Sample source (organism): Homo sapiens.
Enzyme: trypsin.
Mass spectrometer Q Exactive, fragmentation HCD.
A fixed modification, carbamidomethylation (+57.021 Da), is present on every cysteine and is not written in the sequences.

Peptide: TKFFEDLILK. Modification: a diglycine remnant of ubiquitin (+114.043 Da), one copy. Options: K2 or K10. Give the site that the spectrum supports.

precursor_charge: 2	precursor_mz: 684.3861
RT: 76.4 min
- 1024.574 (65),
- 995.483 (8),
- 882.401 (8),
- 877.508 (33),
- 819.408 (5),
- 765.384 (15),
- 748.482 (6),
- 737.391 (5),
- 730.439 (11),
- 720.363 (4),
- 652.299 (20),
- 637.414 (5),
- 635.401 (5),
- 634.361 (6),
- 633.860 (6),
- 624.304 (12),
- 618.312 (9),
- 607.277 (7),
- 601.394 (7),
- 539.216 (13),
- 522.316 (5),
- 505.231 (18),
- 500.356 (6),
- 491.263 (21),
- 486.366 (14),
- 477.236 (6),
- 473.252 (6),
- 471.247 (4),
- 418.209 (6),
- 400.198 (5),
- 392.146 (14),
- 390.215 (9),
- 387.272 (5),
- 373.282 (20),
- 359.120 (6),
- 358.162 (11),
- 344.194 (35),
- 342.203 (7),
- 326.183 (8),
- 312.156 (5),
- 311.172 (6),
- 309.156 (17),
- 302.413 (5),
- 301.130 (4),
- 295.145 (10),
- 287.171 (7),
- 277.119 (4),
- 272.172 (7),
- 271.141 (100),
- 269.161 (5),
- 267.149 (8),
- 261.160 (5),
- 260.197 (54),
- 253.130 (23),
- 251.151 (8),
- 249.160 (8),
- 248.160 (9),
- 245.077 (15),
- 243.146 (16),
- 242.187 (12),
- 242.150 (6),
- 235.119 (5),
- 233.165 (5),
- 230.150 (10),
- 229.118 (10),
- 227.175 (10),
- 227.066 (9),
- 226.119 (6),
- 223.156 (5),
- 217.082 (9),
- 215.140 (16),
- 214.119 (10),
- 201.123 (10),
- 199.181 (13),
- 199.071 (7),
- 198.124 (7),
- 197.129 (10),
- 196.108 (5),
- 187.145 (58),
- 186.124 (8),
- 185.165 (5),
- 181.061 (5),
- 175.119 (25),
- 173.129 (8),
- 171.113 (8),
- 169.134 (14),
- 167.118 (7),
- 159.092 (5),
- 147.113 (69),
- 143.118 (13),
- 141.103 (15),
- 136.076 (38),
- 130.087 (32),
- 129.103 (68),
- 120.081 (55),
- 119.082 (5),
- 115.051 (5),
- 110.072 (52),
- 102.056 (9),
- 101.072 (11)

Site assignment: K2 (TK(gg)FFEDLILK). K2, not K10, is consistent with y(1) at 147.113, y(2) at 260.197 and y(8) at 1024.574.

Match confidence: very high, 99%
Labelled peaks:
  102.056 imm(E)
  120.081 imm(F)
  129.103 y(1)-H2O
  130.087 y(1)-NH3
  147.113 y(1)
  242.187 y(2)-H2O
  260.197 y(2)
  326.183 b(2)-H2O
  342.203 DLI internal
  344.194 b(2)
  358.162 EDL internal
  373.282 y(3)
  392.146 FED internal
  471.247 EDLI internal
  473.252 b(3)-H2O
  486.366 y(4)
  491.263 b(3)
  505.231 FEDL internal
  539.216 FFED internal
  601.394 y(5)
  633.860 y(9)²⁺
  634.361 y(9)²⁺ isotope
  730.439 y(6)
  877.508 y(7)
  882.401 b(6)
  995.483 b(7)
  1024.574 y(8)